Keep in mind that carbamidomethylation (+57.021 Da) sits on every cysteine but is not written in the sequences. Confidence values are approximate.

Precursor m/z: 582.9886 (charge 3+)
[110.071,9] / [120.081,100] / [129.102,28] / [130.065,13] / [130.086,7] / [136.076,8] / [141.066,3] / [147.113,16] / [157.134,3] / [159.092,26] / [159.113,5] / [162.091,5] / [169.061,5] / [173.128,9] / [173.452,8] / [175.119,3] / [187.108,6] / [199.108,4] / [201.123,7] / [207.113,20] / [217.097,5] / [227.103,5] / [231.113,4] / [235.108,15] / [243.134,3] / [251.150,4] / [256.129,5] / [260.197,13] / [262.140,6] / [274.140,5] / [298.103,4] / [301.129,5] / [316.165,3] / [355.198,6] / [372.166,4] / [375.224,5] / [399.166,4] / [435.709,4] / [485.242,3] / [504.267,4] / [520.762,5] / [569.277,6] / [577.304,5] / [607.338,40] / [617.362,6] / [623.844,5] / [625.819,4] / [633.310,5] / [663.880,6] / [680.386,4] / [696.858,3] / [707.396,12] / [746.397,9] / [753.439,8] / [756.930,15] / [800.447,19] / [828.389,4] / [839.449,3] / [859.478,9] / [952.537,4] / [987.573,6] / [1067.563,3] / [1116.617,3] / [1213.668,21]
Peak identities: 147.113 is y(1) +K | 262.140 is y(2) +D | 375.224 is y(3) +L | 504.267 is y(4) +E | 633.310 is y(5) +E | 746.397 is y(6) +L | 859.478 is y(7) +L | 987.573 is y(8) +K | 1116.617 is y(9) +E | 1213.668 is y(10) +P | 607.338 is y(10)^2 | 663.880 is y(11)^2 +L | 707.396 is y(12)^2 +S | 756.930 is y(13)^2 +V | 800.447 is y(14)^2 +S | 235.108 is b(2) +FS | 129.102 is y(1)-H2O | 130.086 is y(1)-NH3 | 217.097 is b(2)-H2O | 316.165 is b(3)-H2O | 207.113 is a(2) | 159.113 is internal-SV-CO | 173.128 is internal-SL-CO | 187.108 is internal-SV | 199.108 is internal-PE-CO | 201.123 is internal-SL | 227.103 is internal-PE | 243.134 is internal-LE | 256.129 is internal-SVS-H2O | 274.140 is internal-SVS | 355.198 is internal-PEK | 120.081 is Imm-F
Peptide: FSVSLPEKLLEELDK
Conf.: confident
Modifications: none | Molecular formula: C80H131N17O26 | Calculated monoisotopic mass: 1745.9451 Da | Backbone bonds with an ion: 14 of 14 | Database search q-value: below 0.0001 | Precursor neutral mass: 1745.944 Da | Order taken from the database: none

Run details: Species listed for the study: Sulfurospirillum multivorans and Sulfurospirillum cavolei NBRC 109482. Conditions of this sample: material: cells; extract: crude extract, short SDS gel cleanup. Peptides were generated by digestion with trypsin. Peptides were fragmented with HCD and the spectra were recorded on Orbitrap Fusion.